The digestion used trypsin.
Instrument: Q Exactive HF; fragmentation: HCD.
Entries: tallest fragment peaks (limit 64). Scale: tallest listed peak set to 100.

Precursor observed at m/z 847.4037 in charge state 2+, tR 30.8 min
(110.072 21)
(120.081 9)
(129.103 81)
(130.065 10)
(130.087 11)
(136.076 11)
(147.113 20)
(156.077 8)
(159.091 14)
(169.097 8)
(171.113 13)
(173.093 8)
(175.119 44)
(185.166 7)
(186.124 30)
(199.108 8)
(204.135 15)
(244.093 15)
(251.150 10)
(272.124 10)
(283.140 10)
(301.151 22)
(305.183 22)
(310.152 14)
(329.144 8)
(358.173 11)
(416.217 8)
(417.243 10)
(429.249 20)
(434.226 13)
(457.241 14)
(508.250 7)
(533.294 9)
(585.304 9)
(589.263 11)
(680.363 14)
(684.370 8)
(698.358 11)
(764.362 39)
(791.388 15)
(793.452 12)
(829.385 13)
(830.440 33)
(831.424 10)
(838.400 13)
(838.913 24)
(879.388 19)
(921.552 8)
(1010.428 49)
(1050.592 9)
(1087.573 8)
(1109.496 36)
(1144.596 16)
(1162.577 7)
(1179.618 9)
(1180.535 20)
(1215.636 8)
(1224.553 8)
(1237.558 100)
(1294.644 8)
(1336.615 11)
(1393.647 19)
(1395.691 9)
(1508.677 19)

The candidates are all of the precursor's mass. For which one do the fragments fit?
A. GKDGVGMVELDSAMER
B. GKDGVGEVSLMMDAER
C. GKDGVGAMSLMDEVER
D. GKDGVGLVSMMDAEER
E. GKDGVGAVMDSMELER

(E)
Counting the matched b and y ions gives 10 for A, 10 for B, 12 for C, 10 for D and 17 for E.

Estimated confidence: 0.90
Explained peaks:
175.119  y(1)
417.243  y(3)
764.362  y(6)
879.388  y(7)
1010.428  y(8)
1109.496  y(9)
1180.535  y(10)
1237.558  y(11)
1336.615  y(12)
1393.647  y(13)
1508.677  y(14)
186.124  b(2)
301.151  b(3)
358.173  b(4)
457.241  b(5)
585.304  b(7)
684.370  b(8)
169.097  b(2)-NH3
283.140  b(3)-H2O
429.249  a(5)
838.400  p-H2O^2
171.113  int(AV)
272.124  int(DGV)
329.144  int(DGVG)